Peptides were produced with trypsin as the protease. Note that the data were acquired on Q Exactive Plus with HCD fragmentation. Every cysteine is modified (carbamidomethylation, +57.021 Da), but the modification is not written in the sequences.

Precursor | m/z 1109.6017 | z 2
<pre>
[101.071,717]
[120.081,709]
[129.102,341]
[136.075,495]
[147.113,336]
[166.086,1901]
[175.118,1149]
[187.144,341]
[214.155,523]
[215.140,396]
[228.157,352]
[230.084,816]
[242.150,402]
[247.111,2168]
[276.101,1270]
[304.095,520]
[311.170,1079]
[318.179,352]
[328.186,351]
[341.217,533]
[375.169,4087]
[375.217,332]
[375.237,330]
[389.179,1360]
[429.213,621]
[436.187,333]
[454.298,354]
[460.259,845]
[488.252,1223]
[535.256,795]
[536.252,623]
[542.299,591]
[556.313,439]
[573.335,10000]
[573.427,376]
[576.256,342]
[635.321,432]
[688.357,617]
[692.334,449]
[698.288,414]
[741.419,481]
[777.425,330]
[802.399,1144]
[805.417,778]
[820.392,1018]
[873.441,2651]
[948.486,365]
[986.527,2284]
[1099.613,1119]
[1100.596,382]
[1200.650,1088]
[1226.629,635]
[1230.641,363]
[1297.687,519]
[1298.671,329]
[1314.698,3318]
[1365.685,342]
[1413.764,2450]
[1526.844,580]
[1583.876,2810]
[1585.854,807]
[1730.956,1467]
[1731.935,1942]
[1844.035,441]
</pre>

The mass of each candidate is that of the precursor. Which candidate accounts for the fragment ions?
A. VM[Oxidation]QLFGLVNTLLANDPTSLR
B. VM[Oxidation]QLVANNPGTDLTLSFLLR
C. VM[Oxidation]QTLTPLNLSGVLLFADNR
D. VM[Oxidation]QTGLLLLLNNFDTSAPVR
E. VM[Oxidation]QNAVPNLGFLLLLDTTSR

Which one? A, VM[Oxidation]QLFGLVNTLLANDPTSLR.

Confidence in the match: 0.99
Assignments: 175.118 is y(1); 375.237 is y(3); 573.335 is y(5); 688.357 is y(6); 802.399 is y(7); 873.441 is y(8); 986.527 is y(9); 1099.613 is y(10); 1200.650 is y(11); 1314.698 is y(12); 1413.764 is y(13); 1526.844 is y(14); 1583.876 is y(15); 1730.956 is y(16); 1844.035 is y(17); 247.111 is b(2); 375.169 is b(3); 488.252 is b(4); 635.321 is b(5); 692.334 is b(6); 805.417 is b(7); 556.313 is y(5)-NH3; 1297.687 is y(12)-NH3; 311.170 is b(3)-CH4SO; 460.259 is a(4); 777.425 is a(7); 1100.596 is parent-H2O++; 187.144 is internal TL-CO; 214.155 is internal QL-CO; 215.140 is internal TL; 242.150 is internal QL; 276.101 is internal M[Oxidation]Q; 318.179 is internal LFG; 536.252 is internal M[Oxidation]QLF; 101.071 is imm. Q; 120.081 is imm. F